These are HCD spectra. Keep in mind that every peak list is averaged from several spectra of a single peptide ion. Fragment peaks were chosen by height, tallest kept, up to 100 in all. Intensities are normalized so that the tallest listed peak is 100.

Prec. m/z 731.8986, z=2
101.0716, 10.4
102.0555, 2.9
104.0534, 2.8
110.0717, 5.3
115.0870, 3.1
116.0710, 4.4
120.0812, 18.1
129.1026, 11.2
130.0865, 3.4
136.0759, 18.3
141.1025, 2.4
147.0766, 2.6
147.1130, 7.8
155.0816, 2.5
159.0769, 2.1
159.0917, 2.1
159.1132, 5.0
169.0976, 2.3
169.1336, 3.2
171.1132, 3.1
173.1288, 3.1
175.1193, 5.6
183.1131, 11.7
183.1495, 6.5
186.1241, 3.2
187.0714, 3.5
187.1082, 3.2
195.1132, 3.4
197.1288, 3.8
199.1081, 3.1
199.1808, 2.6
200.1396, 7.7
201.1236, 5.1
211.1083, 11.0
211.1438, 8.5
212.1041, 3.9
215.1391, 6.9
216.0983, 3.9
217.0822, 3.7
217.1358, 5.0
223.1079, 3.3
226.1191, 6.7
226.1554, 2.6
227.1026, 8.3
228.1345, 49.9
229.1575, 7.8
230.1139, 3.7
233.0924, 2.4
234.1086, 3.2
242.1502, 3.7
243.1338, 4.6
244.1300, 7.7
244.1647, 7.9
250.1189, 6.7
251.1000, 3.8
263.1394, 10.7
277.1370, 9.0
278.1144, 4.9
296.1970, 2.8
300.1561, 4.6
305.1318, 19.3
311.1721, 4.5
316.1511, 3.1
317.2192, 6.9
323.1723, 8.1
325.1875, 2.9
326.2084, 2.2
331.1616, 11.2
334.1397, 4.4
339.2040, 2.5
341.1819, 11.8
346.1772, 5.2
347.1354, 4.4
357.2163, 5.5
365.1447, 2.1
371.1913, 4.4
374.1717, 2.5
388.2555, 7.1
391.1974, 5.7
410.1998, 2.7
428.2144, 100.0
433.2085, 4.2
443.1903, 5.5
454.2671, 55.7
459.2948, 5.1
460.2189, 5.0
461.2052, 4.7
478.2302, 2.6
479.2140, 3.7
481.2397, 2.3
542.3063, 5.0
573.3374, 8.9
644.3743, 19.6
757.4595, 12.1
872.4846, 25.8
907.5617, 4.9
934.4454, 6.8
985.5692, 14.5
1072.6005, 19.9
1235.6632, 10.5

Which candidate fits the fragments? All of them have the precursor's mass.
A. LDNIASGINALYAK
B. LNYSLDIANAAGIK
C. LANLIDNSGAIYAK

B, sequence LNYSLDIANAAGIK. Matched fragment ions of the b and y series: 1 for A, 14 for B and 1 for C.

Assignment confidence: 99%
Assignments: 147.1130 y1, 317.2192 y3, 388.2555 y4, 459.2948 y5, 573.3374 y6, 644.3743 y7, 757.4595 y8, 872.4846 y9, 985.5692 y10, 1072.6005 y11, 1235.6632 y12, 228.1345 b2, 391.1974 b3, 478.2302 b4, 129.1026 y1-H2O, 130.0865 y1-NH3, 211.1083 b2-NH3, 374.1717 b3-NH3, 460.2189 b4-H2O, 461.2052 b4-NH3, 200.1396 a2, 242.1502 int AGI, 300.1561 int DIA, 316.1511 int SLD, 347.1354 int NYS-H2O, 365.1447 int NYS, 479.2140 int YSLD, 136.0759 Y immonium